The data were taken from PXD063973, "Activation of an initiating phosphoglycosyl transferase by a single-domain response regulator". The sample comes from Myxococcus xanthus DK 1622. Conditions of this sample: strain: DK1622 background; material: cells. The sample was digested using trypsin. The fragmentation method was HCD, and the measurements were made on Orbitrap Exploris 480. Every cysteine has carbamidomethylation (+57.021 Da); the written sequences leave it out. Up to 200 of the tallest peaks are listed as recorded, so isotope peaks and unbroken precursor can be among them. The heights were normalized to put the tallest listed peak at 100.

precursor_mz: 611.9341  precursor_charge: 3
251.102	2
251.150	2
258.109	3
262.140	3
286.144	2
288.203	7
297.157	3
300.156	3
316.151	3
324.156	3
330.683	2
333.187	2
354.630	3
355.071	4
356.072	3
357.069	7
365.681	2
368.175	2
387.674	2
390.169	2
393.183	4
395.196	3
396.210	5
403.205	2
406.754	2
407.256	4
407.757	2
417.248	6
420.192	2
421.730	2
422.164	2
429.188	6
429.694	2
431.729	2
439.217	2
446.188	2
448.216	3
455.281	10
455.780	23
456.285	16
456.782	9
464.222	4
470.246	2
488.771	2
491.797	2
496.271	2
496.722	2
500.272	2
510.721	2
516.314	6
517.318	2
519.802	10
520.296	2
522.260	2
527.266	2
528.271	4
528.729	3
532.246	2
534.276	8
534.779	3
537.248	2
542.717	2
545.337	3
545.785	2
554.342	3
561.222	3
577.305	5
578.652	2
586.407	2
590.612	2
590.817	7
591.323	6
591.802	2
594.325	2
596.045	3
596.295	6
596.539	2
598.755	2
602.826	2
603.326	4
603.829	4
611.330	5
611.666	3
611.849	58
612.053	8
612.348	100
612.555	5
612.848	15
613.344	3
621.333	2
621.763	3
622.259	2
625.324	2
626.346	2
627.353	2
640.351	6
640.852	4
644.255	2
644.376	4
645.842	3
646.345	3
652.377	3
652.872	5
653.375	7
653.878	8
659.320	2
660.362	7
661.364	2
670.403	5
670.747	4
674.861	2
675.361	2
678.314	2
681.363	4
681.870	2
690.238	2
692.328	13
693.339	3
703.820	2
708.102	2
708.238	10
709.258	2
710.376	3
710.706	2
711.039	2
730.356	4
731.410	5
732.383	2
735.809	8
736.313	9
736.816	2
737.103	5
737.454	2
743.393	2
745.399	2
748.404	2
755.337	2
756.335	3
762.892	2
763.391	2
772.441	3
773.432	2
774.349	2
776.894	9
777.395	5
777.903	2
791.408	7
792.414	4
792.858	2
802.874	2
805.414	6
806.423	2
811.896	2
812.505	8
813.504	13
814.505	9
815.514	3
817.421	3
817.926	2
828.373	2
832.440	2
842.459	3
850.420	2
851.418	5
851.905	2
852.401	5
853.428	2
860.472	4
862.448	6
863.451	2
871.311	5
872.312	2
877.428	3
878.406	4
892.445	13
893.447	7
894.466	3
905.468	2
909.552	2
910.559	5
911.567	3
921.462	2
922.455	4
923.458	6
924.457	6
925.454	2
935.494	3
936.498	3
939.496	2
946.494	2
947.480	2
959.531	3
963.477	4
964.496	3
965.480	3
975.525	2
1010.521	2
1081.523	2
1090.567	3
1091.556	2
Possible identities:
1. DKSDDM[+15.9949]YASIDLAMDK [99%]
Mods: oxidation on M6
Theoretical neutral mass: 1832.7808 Da
Share of listed intensity explained: 10%
Bonds covered: 11 of 15
Protein match: Ribosome hibernation promoting factor (yfiA, Q1DDE8)
Location: 65-80
Residues the ladder does not order: D1-D4, D15-K16
Identified fragments:
ion	m/z
y8+	892.445
y6+	692.328
b6+	708.238
y8+ 13C	893.447
y7+	805.414
b7+	871.311
y5+	577.305
y9+	963.477
y3+	393.183
y4+	464.222
b5+	561.222
y2+	262.140
b6++	354.630
b6-CH4SO+	644.255
y7+ 13C	806.423
b4+	446.188
y7++	403.205
b6-H2O+	690.238
b7+ 13C	872.312
Probably co-isolated: VPAQMPPEAPPELVAKR (3+, m/z 610.67): b5+ 527.266, y5+ 586.407, y7+ 812.505, b8+ 850.420, y8+ 909.552